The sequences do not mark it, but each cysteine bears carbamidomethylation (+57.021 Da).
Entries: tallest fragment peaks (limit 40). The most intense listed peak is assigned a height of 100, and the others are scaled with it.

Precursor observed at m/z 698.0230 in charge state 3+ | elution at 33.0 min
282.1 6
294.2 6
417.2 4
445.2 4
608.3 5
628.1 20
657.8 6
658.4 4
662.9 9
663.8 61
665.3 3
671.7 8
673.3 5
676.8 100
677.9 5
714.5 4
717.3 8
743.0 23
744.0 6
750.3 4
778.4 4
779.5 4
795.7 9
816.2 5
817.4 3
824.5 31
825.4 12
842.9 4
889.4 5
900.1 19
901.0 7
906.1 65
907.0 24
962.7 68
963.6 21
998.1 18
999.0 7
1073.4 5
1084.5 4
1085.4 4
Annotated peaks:
m/z 282.1: b3
m/z 294.2: y2
m/z 417.2: a4
m/z 445.2: b4
m/z 608.3: b5
m/z 657.8: y12++
m/z 665.3: b6
m/z 714.5: y13++
m/z 717.3: y6
m/z 743.0: y14++
m/z 778.4: b7
m/z 824.5: y15++
m/z 900.1: b17++
m/z 906.1: y16++
m/z 962.7: y17++
m/z 998.1: y18++
m/z 1073.4: y9
Candidate peptides:
#1 PAIYYGIGAIEQVGNHDFK [0.99]
Mods: none
Precursor mass error: +2.2 ppm
Bond coverage: 10 of 18

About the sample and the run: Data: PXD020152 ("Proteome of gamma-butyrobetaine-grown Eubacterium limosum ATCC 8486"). Sample from Eubacterium limosum. Sample conditions: strain: ATCC 8486; genome: CP019962.1; material: cells; treatment: gamma-butyrobetaine as growth substrate; dose: 50 mM; medium: defined anaerobic low salt medium. Digested with trypsin. Instrument | Orbitrap Fusion. MS2 resolution: low (0.5 m/z tolerance).